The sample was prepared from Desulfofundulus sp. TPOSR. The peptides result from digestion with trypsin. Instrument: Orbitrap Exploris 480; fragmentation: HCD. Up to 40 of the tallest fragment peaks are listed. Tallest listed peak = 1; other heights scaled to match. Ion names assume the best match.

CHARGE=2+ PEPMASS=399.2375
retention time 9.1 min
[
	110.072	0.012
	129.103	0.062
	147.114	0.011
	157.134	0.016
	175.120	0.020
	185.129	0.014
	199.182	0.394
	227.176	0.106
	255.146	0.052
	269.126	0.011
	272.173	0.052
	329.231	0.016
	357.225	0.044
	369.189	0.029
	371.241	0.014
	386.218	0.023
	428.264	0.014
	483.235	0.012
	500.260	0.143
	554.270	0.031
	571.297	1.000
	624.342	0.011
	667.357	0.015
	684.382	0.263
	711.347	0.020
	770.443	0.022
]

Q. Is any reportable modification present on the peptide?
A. No modification to report.

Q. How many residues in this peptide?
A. It has 7 residues.

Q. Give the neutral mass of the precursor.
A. Applying (m/z − 1.00728) × 2 yields 796.460 Da.

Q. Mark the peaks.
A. 175.120: y1+, 272.173: y2+, 386.218: y3+, 500.260: y4+, 571.297: y5+, 684.382: y6+, 227.176: b2+, 255.146: y2-NH3+, 369.189: y3-NH3+, 483.235: y4-NH3+, 554.270: y5-NH3+, 667.357: y6-NH3+, 199.182: a2+, 157.134: int. LA-CO, 185.129: int. LA

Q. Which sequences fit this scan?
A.
1. LLANNPR: 0.99

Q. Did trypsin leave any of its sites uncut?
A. No site was missed.

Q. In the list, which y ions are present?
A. y1, y2, y3, y4, y5 and y6.

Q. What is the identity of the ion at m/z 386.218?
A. It is y3+ at m/z 386.218: the last 3 residues (NPR), charge 1+.

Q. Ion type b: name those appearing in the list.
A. b2.